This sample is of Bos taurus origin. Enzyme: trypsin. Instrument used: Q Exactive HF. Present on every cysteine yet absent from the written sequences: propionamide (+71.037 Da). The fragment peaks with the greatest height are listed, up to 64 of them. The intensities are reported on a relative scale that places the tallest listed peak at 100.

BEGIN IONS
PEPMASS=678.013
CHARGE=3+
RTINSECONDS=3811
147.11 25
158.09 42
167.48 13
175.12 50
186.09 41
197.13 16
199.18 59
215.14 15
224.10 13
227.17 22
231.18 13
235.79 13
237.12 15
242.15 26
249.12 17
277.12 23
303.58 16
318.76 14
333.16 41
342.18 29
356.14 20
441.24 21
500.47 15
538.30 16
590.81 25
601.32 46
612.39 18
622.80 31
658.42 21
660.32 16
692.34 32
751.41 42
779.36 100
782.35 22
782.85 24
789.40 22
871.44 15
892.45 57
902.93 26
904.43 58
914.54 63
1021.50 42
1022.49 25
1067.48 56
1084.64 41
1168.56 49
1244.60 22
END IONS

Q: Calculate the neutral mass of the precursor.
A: 2031.017 Da, found by subtracting 1.00728 from the m/z and multiplying the difference by 3.

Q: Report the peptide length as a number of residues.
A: Peptide length = 18 residues.

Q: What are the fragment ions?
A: y1 at 147.11, b3 at 342.18, int(PEE) at 356.14, b5 at 538.30, y5 at 601.32, b7 at 751.41, y7 at 789.40, y8 at 904.43, y9 at 1067.48, y10 at 1168.56

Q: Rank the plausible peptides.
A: QNVPVVNITYDSTPEEVK
ID confidence: 99%

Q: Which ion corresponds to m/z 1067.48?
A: The ion observed at m/z 1067.48 is y9. It represents the last 9 residues (YDSTPEEVK), charge 1+.

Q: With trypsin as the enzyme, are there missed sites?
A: None.